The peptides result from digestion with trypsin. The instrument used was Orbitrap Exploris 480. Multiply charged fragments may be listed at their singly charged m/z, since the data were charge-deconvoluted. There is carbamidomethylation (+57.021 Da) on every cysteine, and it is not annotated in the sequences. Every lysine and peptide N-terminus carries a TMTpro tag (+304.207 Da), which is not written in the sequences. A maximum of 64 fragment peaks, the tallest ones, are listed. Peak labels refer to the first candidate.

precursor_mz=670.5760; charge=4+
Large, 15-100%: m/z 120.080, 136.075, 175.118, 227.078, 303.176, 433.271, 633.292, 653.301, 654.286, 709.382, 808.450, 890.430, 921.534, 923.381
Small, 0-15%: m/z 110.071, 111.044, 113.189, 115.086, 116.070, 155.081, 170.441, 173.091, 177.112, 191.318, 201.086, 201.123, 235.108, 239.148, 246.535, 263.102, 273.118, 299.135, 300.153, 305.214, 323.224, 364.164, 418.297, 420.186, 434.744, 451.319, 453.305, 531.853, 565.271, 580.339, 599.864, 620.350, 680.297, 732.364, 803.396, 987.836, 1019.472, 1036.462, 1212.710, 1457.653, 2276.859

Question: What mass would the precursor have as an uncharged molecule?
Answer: From (m/z − 1.00728) × 4 we get 2678.275 Da.

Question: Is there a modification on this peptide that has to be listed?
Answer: Modifications to report: none.

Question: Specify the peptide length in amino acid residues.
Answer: Number of residues: 21.

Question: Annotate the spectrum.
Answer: imm. F 120.080, y1 175.118, internal LS 201.123, internal DF-CO 235.108, internal DF 263.102, internal TNG 273.118, y2 303.176, cleaved tag 305.214, b1 433.271, y4 565.271, b2 580.339, y5 680.297, b3 709.382, b4 808.450, b5 921.534, y8 923.381, y9 1036.462

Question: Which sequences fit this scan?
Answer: QFEVLSTNGDTFLGGEDFDQR (very high)

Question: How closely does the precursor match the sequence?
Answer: -1.3 ppm, based on a calculated m/z of 670.5769.

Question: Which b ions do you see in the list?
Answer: b1, b2, b3, b4 and b5.

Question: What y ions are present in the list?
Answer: y1, y2, y4, y5, y8 and y9.

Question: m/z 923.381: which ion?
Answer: The peak at m/z 923.381 is y8: the last 8 residues (GGEDFDQR), charge 1+.